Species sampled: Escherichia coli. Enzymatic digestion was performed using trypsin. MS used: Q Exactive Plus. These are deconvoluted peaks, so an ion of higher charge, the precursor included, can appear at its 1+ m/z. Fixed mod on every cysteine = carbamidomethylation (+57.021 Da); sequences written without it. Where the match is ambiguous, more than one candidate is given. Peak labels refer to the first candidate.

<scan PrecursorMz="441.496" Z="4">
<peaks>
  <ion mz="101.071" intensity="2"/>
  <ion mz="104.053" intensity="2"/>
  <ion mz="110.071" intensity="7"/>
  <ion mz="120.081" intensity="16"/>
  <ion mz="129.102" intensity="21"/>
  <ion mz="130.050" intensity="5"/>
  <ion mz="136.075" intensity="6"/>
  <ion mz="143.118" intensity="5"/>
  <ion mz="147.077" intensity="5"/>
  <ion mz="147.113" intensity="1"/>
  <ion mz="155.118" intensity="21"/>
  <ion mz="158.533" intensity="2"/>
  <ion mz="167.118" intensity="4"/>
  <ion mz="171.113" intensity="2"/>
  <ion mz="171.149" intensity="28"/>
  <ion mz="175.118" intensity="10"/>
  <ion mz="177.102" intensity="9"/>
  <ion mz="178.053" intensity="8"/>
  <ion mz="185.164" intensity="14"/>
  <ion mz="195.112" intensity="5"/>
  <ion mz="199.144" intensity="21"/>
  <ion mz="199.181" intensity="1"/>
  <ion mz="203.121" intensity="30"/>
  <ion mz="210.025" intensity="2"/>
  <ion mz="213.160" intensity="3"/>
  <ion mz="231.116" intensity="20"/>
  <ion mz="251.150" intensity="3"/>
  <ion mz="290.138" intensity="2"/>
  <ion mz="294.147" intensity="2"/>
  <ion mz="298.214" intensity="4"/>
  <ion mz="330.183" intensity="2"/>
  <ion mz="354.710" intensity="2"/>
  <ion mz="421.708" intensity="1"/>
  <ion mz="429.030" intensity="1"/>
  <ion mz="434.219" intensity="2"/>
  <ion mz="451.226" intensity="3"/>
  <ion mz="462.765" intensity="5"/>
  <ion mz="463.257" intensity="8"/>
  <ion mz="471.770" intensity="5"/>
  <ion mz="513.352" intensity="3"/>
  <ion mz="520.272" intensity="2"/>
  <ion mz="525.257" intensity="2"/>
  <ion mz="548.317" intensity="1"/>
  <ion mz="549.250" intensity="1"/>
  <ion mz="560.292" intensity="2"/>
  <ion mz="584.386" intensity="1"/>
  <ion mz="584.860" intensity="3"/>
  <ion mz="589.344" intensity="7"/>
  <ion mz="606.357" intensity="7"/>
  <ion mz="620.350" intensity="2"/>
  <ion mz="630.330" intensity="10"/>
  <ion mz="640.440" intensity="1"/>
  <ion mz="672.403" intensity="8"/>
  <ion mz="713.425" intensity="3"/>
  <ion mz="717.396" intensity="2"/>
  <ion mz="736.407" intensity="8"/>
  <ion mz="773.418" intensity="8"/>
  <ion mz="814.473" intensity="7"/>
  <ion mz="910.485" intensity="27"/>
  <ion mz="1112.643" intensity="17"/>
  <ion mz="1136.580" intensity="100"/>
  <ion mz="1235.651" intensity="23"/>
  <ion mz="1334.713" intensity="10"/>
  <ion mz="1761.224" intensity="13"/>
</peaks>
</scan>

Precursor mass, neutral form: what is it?
1761.955 Da, found by subtracting 1.00728 from the m/z and multiplying the difference by 4.

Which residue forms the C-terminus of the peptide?
Arginine, i.e. R.

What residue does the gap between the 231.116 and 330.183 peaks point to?
For a gap of 99.067, the match is valine (V), with residue mass 99.068.

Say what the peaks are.
175.12 = y1+ +R; 773.42 = y8+; 910.49 = y9+ +H; 520.27 = y10++ +E; 1136.58 = y11+ +P; 1235.65 = y12+ +V; 1334.71 = y13+ +V; 717.40 = y14++ +V; 231.12 = b2+ +VM; 330.18 = b3+ +V; 203.12 = a2+; 171.15 = int(VV-CO); 199.14 = int(VV); 298.21 = int(VVV); 104.05 = Imm-M; 110.07 = Imm-H

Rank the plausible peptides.
VMVVVVPEHGGALKGDR [0.99]

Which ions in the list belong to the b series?
b2 and b3.

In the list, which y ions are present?
y1, y8, y9, y10, y11, y12, y13 and y14.

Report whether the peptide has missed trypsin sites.
No cut occurred after K14, so the count is 1.

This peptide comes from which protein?
Cellulose biosynthesis protein BcsG (bcsG, P37659), residues 435 to 451.